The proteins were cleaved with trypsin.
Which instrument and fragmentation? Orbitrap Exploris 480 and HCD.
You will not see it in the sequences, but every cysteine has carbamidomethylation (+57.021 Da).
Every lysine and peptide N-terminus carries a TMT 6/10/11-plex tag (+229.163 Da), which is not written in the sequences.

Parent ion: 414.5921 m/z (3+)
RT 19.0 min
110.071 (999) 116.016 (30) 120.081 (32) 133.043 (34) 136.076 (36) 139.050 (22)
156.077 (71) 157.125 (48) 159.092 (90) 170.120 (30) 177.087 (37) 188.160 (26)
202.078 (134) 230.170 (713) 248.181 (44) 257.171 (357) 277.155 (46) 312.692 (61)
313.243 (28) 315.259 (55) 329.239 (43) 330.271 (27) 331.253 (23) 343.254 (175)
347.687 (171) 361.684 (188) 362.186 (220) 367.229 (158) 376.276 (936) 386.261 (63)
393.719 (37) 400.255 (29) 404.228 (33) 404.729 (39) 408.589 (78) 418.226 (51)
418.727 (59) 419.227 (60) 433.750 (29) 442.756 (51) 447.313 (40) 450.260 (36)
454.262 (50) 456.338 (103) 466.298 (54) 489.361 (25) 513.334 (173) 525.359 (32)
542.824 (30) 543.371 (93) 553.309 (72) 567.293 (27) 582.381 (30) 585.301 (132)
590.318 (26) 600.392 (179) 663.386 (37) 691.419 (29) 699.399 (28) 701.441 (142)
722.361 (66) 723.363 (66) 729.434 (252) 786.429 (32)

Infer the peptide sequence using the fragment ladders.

The precursor ion (m/z 414.5921, charge 3+) has a neutral mass of 1240.754 Da.

The y-ion series, read from the C-terminus, with a start of 19.018 (water plus a proton):
y1 376.276: +357.258 = K(+229.16)
y2 513.334: +137.058 = H
y? 699.399: +186.065 = a gap (could be W, or A + D, or E + G, in either order)
y? 786.429: +87.030 = S
From the end of the y ladder to the whole peptide (MH+): 455.33 = a mass that would fit L/I + L/I, after taking off the terminal +229.16

From a start of one proton (1.007), the b ions read from the N-terminal end:
b1 343.254: +342.247 = L/I with the terminal +229.16
b2 456.338: +113.084 = L/I
b3 543.371: +87.033 = S
b4 600.392: +57.021 = G
b5 729.434: +129.042 = E
Interval from the last b ion to the full peptide (MH+ less H2O): 494.32 = a gap (could be H + K(+229.16), in either order)

Peptide matched to the spectrum: IISGEHK, computed mass 1240.755 Da. These steps cannot tell L from I.

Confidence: 0.98
Peak assignments:
110.071 → imm(H)
376.276 → y1
230.170 → intact tag
257.171 → y2 2+
729.434 → b5
600.392 → b4
343.254 → b1
513.334 → y2
701.441 → a5
456.338 → b2
543.371 → b3
408.589 → precursor-H2O 3+
315.259 → a1
393.719 → y5 2+
450.260 → y6 2+
786.429 → y5
525.359 → b3-H2O
582.381 → b4-H2O
433.750 → b6 2+
699.399 → y4